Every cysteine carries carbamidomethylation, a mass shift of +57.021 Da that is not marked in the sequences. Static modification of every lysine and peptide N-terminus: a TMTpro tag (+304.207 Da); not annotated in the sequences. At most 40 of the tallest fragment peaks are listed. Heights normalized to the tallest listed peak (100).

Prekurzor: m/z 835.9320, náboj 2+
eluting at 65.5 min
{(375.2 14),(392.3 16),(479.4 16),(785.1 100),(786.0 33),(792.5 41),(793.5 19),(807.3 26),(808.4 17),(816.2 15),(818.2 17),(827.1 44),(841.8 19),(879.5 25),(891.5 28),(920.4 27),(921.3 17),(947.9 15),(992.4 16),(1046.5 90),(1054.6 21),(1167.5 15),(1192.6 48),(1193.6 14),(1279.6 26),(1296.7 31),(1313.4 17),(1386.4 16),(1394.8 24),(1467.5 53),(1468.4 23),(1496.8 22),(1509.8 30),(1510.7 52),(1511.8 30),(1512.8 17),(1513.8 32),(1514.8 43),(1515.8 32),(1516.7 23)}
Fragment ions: 1192.6 y10, 827.1 precursor-H2O^2+, 792.5 b5, 1296.7 b9, 891.5 b6, 1279.6 y11, 879.5 y7, 1496.8 b11, 1054.6 b7, 793.5 b5 13C, 479.4 b2, 392.3 b1, 1167.5 b8, 1193.6 y10 13C, 375.2 y3
Putative peptide: SSPSEVYLEAER [0.99]
Modifications: only the fixed ones; Calculated monoisotopic mass: 1669.8484 Da; Backbone bonds with an ion: 8 of 11; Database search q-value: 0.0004; Precursor neutral mass: 1669.849 Da; Order not fixed by the main ion series: P3-E5, A10-E11

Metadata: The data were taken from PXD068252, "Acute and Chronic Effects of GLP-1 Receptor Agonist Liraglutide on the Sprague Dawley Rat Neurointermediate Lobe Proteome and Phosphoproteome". Organism of origin: Rattus norvegicus. Sample conditions: material: neurointermediate lobe of pituitary; strain: Sprague Dawley; fraction: 10. Digested with trypsin. The instrument was Orbitrap Fusion Lumos, and the fragmentation method was CID. The fragment scans are low resolution (about ±0.5 m/z).